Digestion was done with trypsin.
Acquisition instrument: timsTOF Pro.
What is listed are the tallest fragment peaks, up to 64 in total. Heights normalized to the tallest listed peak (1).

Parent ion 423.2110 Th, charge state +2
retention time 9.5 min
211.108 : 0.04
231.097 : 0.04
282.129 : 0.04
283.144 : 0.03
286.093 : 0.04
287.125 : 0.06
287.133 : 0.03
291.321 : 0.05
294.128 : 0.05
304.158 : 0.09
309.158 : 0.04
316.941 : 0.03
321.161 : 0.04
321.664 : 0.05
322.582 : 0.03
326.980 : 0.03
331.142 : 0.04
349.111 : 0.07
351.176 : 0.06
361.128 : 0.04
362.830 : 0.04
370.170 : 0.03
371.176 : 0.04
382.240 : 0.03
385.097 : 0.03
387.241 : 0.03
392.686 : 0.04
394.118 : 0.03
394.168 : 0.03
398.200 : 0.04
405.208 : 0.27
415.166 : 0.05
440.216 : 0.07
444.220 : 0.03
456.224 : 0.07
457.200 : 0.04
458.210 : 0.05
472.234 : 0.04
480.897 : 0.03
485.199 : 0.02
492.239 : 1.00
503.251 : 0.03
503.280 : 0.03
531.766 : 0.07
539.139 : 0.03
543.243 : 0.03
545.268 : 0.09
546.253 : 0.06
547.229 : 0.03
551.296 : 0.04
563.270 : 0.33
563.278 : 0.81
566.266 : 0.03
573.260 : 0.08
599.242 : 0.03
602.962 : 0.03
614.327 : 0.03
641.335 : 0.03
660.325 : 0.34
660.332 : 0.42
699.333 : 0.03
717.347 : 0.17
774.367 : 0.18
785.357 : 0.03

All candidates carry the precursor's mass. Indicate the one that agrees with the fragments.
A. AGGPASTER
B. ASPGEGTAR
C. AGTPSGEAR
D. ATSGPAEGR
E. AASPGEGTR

Select A (AGGPASTER). Match counts for b and y ions: 8 for A, 1 for B, 2 for C, 1 for D and 1 for E.

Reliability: 99%
Explained peaks: 231.097 [int(TE)], 283.144 [b4], 287.133 [y2-NH3], 304.158 [y2], 321.664 [y6-H2O²⁺], 405.208 [y3], 492.239 [y4], 545.268 [y5-H2O], 546.253 [y5-NH3], 563.278 [y5], 660.332 [y6], 699.333 [y7-H2O], 717.347 [y7], 774.367 [y8]